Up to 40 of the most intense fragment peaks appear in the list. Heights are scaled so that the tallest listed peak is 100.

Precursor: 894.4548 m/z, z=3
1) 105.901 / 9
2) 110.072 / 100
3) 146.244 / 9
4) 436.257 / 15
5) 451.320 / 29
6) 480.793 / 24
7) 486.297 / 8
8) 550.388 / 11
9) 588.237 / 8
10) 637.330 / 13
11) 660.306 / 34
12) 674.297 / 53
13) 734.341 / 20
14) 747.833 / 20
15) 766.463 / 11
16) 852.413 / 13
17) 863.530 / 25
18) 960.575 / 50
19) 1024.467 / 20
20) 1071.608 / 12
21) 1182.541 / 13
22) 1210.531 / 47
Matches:
#1 [+304.2071]-MSNSQGDGEHFVQPPSEVK[+304.2071]	0.99
PTMs: a TMTpro tag on the N-terminus and a TMTpro tag on K19 | Cleavages seen: 11 of 18 | Protein match: Cilia- and flagella-associated protein 36 (Cfap36, Q8C6E0) | Location: 198-216 | Taxon: Mus musculus | Neutral mass: 2680.343 Da | Order taken from the database: S2-N3, S4-Q5, G6-D7, G8-E9, V12-Q13, S16-E17
Fragment ions:
  110.072 imm. H
  674.297 b10^2+
  960.575 y6
  1210.531 b9
  451.320 y1
  480.793 y6^2+
  747.833 b11^2+
  1024.467 b7
  436.257 b1
  852.413 b5
  637.330 b3
  1182.541 a9
  1071.608 y7-17
  766.463 y4
  550.388 y2

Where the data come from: Organism: Mus musculus. Medial prefrontal cortex lysed in SDS buffer with protease inhibitors, reduced with DTT, alkylated with iodoacetamide, acetone precipitated, digested, TMT labelled; LC-MS/MS on Orbitrap Fusion Lumos. The proteins were cleaved with trypsin. MS/MS acquired on Orbitrap Fusion Lumos.